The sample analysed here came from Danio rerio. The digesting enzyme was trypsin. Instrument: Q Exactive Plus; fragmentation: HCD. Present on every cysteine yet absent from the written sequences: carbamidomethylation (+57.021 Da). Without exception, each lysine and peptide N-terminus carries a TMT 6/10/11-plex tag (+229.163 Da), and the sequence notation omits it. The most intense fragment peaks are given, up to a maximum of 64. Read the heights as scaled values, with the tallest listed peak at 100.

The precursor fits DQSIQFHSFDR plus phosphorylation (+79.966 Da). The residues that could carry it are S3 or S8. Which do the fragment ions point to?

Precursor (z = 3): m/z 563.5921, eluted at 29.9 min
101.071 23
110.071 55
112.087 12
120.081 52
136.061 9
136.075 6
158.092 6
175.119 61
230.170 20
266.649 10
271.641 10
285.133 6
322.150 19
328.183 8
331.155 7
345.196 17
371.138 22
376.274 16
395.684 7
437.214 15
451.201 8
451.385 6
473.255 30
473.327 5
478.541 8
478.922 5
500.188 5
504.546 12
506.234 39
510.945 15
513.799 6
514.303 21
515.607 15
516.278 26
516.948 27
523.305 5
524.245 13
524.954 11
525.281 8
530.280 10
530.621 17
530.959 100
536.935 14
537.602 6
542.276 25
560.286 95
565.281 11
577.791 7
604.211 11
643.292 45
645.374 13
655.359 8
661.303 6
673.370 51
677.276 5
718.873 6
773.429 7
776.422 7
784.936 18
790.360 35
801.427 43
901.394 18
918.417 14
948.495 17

What is seen for b3 at 560.286, b4 at 673.370 and b5 at 801.427 fits S8 and does not fit S3. The residue carrying it is S8: DQSIQFHS(+79.97)FDR.

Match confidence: 99%
Identified fragments: 101.07: Q immonium, 110.07: H immonium, 112.09: R-NH3 immonium, 120.08: F immonium, 158.09: y1-NH3, 175.12: y1, 230.17: intact tag, 285.13: int(FH), 322.15: y5-H3PO4++, 345.20: b1, 371.14: y5++, 395.68: y6-H3PO4++, 437.21: y3, 473.26: b2, 500.19: y7-NH3++, 506.23: y4-H3PO4, 542.28: b3-H2O, 560.29: b3, 577.79: b8-H3PO4++, 604.21: y4, 643.29: y5-H3PO4, 645.37: a4, 655.36: b4-H2O, 673.37: b4, 773.43: a5, 790.36: y6-H3PO4, 801.43: b5, 918.42: y7-H3PO4, 948.50: b6